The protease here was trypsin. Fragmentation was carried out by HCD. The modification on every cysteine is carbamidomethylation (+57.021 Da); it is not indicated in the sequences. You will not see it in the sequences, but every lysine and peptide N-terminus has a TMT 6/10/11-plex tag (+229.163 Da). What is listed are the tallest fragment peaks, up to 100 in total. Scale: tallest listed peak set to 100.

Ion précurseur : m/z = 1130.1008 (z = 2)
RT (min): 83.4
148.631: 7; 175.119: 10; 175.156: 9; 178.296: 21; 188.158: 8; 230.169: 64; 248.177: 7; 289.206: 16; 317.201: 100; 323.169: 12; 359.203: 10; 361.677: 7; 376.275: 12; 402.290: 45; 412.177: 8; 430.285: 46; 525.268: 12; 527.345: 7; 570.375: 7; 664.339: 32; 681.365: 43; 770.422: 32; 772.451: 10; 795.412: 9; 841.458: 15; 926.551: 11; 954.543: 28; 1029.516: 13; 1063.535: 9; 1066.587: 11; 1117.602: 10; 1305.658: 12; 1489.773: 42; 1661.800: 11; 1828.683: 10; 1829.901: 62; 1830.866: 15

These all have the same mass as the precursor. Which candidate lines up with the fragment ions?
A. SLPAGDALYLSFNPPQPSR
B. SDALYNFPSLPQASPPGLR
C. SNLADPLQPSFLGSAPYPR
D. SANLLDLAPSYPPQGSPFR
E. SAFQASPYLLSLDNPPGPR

Option A, SLPAGDALYLSFNPPQPSR.

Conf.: confident
Fragment ions: y1 at 175.12; y3 at 359.20; y6 at 681.37; y7 at 795.41; y9 at 1029.52; y11 at 1305.66; y13 at 1489.77; y17 at 1829.90; b1 at 317.20; b2 at 430.29; b6 at 770.42; b7 at 841.46; b8 at 954.54; b9 at 1117.60; y6-NH3 at 664.34; a1 at 289.21; a2 at 402.29; a8 at 926.55; internal PPQ at 323.17; internal PAGDAL at 525.27; intact tag at 230.17